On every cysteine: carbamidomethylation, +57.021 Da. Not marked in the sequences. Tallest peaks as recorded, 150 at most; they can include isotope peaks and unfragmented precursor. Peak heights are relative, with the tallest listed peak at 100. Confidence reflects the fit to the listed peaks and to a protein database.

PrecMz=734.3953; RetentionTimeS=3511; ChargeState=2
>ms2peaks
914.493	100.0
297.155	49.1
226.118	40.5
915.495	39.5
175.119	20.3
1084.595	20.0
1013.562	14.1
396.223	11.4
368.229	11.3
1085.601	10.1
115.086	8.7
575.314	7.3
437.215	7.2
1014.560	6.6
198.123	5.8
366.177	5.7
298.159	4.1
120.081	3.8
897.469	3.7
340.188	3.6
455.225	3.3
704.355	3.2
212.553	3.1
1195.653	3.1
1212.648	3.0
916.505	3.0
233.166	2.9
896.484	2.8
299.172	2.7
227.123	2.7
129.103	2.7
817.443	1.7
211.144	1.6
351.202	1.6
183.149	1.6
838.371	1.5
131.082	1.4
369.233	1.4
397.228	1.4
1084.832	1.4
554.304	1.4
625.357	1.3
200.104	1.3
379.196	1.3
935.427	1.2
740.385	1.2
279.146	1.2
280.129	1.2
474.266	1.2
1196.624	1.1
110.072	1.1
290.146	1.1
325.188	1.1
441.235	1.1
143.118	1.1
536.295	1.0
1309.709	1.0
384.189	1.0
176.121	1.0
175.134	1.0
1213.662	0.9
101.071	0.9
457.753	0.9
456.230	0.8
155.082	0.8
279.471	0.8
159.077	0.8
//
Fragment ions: 914.493 -> y8; 297.155 -> int APQ; 226.118 -> int PQ; 915.495 -> y8+i; 175.119 -> y1; 1084.595 -> y10; 1013.562 -> y9; 396.223 -> int PQAV; 1085.601 -> y10+i; 575.314 -> y5; 437.215 -> b5-H2O; 1014.560 -> y9+i; 198.123 -> int PQ-CO; 366.177 -> b4-H2O; 298.159 -> int APQ+i; 897.469 -> y8-NH3; 340.188 -> int PLE; 455.225 -> b5; 704.355 -> y6; 1212.648 -> y11; 916.505 -> y8+2i; 896.484 -> y8-H2O; 299.172 -> int QAV; 227.123 -> int PQ+i; 817.443 -> y7; 211.144 -> int PL; 183.149 -> int PL-CO; 131.082 -> a2; 397.228 -> int PQAV+i; 625.357 -> int PLETLA; 200.104 -> int QA; 474.266 -> y4; 290.146 -> y2; 441.235 -> int PLET; 1309.709 -> y12; 384.189 -> b4; 176.121 -> y1+i; 1213.662 -> y11+i; 101.071 -> imm Q; 457.753 -> y8(2+); 456.230 -> b5+i; 159.077 -> b2
Call: SAPQAVPLETLADR
Conf.: 99%
Formula: C63H106N18O22
Theoretical neutral mass: 1466.7729 Da
Precursor mass error: +2.1 ppm
Backbone bonds with an ion: 11 of 13
From protein: NYN domain-containing protein (HYPDE_37608, N0B844)
Protein positions: 232-245
Residues the ladder does not order: S1-A2, L11-A12

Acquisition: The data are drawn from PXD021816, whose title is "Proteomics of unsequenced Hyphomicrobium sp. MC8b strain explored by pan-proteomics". Sample: Hyphomicrobium sp. MC8b. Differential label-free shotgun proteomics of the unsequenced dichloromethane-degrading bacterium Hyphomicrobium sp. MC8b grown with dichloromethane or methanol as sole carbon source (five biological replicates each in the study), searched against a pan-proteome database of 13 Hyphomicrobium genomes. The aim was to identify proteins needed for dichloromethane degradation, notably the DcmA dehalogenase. Experimental condition: strain: MC8b; material: cells; medium: mineral minimal medium; time: exponential phase; genome: PRJEB40967. Cleavage enzyme: trypsin. Instrument for these spectra: Q Exactive HF.